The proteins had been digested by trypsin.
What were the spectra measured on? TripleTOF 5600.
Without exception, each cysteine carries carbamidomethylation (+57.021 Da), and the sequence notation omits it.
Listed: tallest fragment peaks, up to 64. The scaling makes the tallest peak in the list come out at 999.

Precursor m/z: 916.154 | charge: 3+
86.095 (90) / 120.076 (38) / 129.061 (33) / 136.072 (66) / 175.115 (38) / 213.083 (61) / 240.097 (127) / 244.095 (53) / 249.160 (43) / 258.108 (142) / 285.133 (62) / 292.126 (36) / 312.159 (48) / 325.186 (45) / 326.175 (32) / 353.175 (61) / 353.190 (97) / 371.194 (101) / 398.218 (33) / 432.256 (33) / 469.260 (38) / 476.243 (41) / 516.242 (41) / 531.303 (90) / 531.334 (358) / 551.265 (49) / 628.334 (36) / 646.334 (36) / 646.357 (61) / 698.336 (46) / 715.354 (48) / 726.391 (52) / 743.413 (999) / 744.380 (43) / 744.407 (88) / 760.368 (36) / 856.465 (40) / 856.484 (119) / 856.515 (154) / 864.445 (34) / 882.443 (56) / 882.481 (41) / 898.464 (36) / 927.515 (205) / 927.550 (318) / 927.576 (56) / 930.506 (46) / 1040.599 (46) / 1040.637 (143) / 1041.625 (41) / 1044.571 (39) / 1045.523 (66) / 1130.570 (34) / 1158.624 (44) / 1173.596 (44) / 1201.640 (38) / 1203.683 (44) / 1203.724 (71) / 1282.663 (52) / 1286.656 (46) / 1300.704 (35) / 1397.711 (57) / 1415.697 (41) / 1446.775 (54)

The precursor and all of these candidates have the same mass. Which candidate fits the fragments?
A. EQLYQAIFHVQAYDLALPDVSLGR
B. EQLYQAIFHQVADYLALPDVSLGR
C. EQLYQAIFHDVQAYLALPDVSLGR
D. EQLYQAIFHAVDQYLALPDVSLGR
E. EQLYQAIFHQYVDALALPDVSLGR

EQLYQAIFHAVDQYLALPDVSLGR, listed as D. The number of matched b and y ions is 12 for A, 13 for B, 13 for C, 15 for D and 12 for E.

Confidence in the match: 99%
Peak annotations: 743.413 -> y_7; 531.334 -> y_5; 927.515 -> y_9; 258.108 -> b_2; 240.097 -> b_2-H2O; 856.484 -> y_8; 371.194 -> b_3; 86.095 -> imm(L/I); 285.133 -> internal FH; 353.175 -> b_3-H2O; 646.357 -> y_6; 1397.711 -> b_12-H2O; 1446.775 -> y_13; 244.095 -> internal DQ; 726.391 -> y_7-NH3; 1282.663 -> b_11-H2O; 715.354 -> b_6-H2O; 1286.656 -> b_23^2; 1040.599 -> y_10; 1203.683 -> y_11; 1415.697 -> b_12; 516.242 -> b_4-H2O; 175.115 -> y_1; 469.260 -> internal AIFH; 628.334 -> y_6-H2O; 1300.704 -> y_23-NH3^2; 1130.570 -> b_9; 432.256 -> y_4; 398.218 -> internal IFH